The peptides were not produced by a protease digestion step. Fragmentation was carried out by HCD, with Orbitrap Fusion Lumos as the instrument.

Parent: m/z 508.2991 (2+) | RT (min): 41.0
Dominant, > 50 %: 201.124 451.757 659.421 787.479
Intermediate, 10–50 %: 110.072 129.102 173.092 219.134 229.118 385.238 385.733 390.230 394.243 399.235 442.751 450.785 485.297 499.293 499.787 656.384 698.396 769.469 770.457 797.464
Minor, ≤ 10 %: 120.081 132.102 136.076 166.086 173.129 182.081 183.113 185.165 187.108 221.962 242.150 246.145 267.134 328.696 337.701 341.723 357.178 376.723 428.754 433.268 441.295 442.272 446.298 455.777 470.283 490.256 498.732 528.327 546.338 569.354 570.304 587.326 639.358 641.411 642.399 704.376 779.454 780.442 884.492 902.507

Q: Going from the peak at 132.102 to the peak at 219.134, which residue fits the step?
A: Taking the difference yields 87.032, in agreement with serine (S), residue mass 87.032.

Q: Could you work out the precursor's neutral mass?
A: The expression (m/z − 1.00728) × 2 evaluates to 1014.584 Da.

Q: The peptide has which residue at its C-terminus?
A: Leucine or isoleucine (L/I).

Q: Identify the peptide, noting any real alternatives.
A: DLQGRKVSL, almost certain, 98%

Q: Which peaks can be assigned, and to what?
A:
132.102	y1
187.108	internal VS
201.124	a2
219.134	y2
229.118	b2
242.150	internal LQ
357.178	b3
385.238	y7-18^2
385.733	y7-17^2
390.230	b7-18^2
394.243	y7^2
399.235	b7^2
441.295	internal GRKV
442.272	y8-17^2
442.751	b8^2
446.298	y4
450.785	y8^2
470.283	internal QGRK
499.293	precursor-18^2
499.787	precursor-17^2
570.304	b5
641.411	y6-18
642.399	y6-17
659.421	y6
698.396	b6
769.469	y7-18
770.457	y7-17
779.454	b7-18
780.442	b7-17
787.479	y7
797.464	b7
884.492	b8

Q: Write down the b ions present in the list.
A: b2, b3, b5, b6, b7 and b8.

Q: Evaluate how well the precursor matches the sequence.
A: Error +1.4 ppm vs. calculated m/z 508.2984.